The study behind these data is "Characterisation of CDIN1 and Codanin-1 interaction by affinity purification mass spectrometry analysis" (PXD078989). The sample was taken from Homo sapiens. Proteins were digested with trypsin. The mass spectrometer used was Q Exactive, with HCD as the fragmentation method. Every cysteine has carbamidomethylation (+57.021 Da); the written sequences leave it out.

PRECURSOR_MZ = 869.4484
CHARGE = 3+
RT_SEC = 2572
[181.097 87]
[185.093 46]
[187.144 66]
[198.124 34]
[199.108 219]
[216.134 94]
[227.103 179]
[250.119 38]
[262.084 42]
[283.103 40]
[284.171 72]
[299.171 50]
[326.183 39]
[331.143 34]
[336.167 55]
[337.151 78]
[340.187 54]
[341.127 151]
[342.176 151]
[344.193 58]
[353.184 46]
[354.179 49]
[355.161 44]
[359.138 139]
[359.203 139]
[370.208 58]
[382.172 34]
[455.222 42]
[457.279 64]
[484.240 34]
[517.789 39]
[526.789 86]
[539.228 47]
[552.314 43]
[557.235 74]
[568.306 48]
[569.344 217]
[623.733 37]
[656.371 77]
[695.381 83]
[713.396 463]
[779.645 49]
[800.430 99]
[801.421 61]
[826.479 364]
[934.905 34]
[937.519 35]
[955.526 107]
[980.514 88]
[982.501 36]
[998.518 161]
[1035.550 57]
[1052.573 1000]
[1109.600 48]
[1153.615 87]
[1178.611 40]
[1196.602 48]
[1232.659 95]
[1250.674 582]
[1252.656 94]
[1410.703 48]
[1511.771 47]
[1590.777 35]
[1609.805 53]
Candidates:
1. SKQLQQSPTPTCPTPELGSPLPSR (prob. 99%)
Mods: only the fixed ones
Elemental formula: C111H184N32O38S
Organism: Homo sapiens
Precursor neutral mass: 2605.323 Da
Identified fragments:
int SP 185.093
b2-H2O 198.124
b2-NH3 199.108
b2 216.134
int PE 227.103
int TC 262.084
b5-H2O++ 284.171
b3-H2O 326.183
int PEL 340.187
int PTC-H2O 341.127
y3-NH3 342.176
b3 344.193
int PTC 359.138
y3 359.203
int QLQ 370.208
b4 457.279
int PELGS 484.240
y10-H2O++ 517.789
y10++ 526.789
y5-NH3 552.314
int PTPTC 557.235
b5-NH3 568.306
y5 569.344
y6 656.371
b6-H2O 695.381
b6 713.396
b7 800.430
y8 826.479
y9-H2O 937.519
y9 955.526
b9-H2O 980.514
b9 998.518
y10-NH3 1035.550
y10 1052.573
y11 1153.615
b11-H2O 1178.611
y12-H2O 1232.659
y12 1250.674
y13 1410.703
y14 1511.771
y15-H2O 1590.777